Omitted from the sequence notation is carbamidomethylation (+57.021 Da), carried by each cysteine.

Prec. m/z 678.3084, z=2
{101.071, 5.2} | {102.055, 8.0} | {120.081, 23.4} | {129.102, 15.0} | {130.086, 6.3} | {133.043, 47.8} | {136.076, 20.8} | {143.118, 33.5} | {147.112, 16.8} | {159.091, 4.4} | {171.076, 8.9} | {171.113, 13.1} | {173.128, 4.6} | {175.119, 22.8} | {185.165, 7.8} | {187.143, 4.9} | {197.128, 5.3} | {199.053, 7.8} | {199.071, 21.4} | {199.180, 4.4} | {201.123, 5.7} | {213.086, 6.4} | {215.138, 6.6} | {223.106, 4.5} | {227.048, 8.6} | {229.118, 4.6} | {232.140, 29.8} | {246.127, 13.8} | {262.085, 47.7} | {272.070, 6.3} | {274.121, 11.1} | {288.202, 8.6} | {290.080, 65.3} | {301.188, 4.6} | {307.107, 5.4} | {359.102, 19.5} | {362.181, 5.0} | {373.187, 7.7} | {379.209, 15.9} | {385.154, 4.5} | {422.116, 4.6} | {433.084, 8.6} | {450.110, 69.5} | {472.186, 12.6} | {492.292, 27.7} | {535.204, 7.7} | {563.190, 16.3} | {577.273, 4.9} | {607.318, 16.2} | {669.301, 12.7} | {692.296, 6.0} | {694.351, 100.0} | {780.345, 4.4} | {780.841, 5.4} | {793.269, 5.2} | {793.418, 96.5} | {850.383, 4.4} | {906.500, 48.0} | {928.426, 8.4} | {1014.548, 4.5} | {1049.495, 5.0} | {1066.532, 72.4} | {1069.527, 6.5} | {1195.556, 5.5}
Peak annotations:
m/z 694.35: y6
m/z 793.42: y7
m/z 1066.53: y9
m/z 450.11: b3
m/z 290.08: b2
m/z 906.50: y8
m/z 133.04: a1
m/z 262.09: a2
m/z 232.14: y2
m/z 492.29: y4
m/z 120.08: imm F
m/z 175.12: y1
m/z 563.19: b4
m/z 607.32: y5
m/z 379.21: y3
m/z 246.13: CL-CO internal
m/z 669.30: parent-H2O^2
m/z 274.12: CL internal
m/z 102.06: imm E
m/z 373.19: CLV internal
m/z 272.07: b2-H2O
m/z 201.12: DI-CO internal
m/z 362.18: y3-NH3
m/z 422.12: a3
m/z 229.12: DI internal
Matches:
1. CECLVSDIFGR, 99%
PTMs: only the fixed ones
Theoretical neutral mass: 1354.6010 Da
Bonds covered: 9 of 10
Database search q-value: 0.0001
Source protein: Ig-like domain-containing protein (MARPO_0023s0068, A0A2R6XCJ3)
Position in protein: 1631-1641
Species: Marchantia polymorpha
Measured neutral mass: 1354.602 Da

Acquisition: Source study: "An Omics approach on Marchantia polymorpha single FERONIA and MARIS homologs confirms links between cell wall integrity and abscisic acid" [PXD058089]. The sample analysed here came from Marchantia polymorpha. Experimental condition: run type: fraction series; material: thallus with rhizoids; pooled conditions: Tak-1, Tak-2, Mpfer-1, Mpmri-1; extract: strong cation exchange fractionation; fraction: SCX fraction 6. The protease used was trypsin. Acquired on Q Exactive Plus with HCD.